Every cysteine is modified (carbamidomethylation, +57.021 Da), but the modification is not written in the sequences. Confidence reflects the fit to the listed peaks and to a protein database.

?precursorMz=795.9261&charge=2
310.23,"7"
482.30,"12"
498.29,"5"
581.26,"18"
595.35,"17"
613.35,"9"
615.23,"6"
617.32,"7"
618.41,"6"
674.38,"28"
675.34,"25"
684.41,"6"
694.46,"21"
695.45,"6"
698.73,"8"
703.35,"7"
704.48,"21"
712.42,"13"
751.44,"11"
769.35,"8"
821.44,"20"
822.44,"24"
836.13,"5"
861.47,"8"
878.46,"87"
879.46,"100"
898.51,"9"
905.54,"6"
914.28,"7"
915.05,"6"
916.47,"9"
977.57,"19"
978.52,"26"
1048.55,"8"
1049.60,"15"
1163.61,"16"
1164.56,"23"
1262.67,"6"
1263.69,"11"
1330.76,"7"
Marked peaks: 310.23 b(3)-H2O, 595.35 b(6)-H2O, 613.35 b(6), 675.34 y(6), 684.41 a(7), 694.46 b(7)-H2O, 712.42 b(7), 751.44 b(8)-H2O, 769.35 b(8), 822.44 y(7), 861.47 y(8)-H2O, 879.46 y(8), 898.51 b(9)-H2O, 916.47 b(9), 978.52 y(9), 1049.60 y(10), 1164.56 y(11), 1263.69 y(12), 1330.76 b(13)
Assignment: LTIVDAVGFGDQ[+0.9840]INK
Match confidence: low, 45%
Alternatives: LTIVDAVGFGDQIN[+0.9840]K, very low, 30%; LTIVDAVGFGDQINK isolated at M+1, very low, 15%
Source protein: Septin-8 (Septin8, B0BNF1)
Protein positions: 99-113
Taxon: Rattus norvegicus

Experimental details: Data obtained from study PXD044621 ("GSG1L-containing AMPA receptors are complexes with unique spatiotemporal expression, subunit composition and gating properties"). The biological material was derived from Rattus norvegicus. Sample conditions: material: brain membranes; extract: affinity purified protein complexes, in-gel tryptic digest. enzyme=trypsin. The instrument used was LTQ Orbitrap Elite. Fragments were measured at unit resolution, so match them within 0.5 m/z.